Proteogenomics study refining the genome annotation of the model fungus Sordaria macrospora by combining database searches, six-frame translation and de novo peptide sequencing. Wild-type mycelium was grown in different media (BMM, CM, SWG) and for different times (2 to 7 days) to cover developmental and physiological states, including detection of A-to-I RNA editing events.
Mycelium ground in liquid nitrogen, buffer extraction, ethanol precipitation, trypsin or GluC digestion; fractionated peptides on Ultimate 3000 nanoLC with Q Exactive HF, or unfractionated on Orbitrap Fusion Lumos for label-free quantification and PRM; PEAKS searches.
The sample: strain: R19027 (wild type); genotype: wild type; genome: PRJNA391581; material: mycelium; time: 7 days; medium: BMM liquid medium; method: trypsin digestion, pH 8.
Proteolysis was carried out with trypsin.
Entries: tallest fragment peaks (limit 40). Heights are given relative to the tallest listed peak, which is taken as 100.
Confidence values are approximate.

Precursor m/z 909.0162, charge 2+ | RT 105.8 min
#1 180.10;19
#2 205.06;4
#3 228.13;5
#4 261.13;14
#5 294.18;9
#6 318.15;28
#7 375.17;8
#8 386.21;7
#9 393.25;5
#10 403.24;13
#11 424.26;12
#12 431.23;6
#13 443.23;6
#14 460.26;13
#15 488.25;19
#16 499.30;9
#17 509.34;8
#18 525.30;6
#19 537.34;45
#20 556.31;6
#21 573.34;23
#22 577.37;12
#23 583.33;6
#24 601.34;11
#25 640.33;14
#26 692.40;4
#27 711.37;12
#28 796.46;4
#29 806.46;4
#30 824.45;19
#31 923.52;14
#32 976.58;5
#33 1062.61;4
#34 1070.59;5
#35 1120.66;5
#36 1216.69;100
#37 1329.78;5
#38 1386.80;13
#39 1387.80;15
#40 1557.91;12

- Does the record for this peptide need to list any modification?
  Yes - oxidation on M2.

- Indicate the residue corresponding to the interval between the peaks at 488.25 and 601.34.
  That is a gap of 113.09, so it matches leucine or isoleucine (L/I) (residue mass 113.08).

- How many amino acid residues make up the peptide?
  A total of 18 residues.

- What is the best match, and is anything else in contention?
  * LM(+15.99)GLGLPGSGLLDAIVFK: 0.99

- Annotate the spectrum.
  294.18  y(2)
393.25  y(3)
577.37  y(5)
692.40  y(6)
1062.61  y(10)
1216.69  y(12)
1329.78  y(13)
1386.80  y(14)
261.13  b(2)
318.15  b(3)
431.23  b(4)
488.25  b(5)
601.34  b(6)
424.26  b(5)-CH4SO
537.34  b(6)-CH4SO
583.33  b(6)-H2O
403.24  a(4)
460.26  a(5)
573.34  a(6)
205.06  internal-M(+15.99)G
228.13  internal-GLG
375.17  internal-M(+15.99)GLG
525.30  internal-PGSGLL
1387.80  y(14) 13C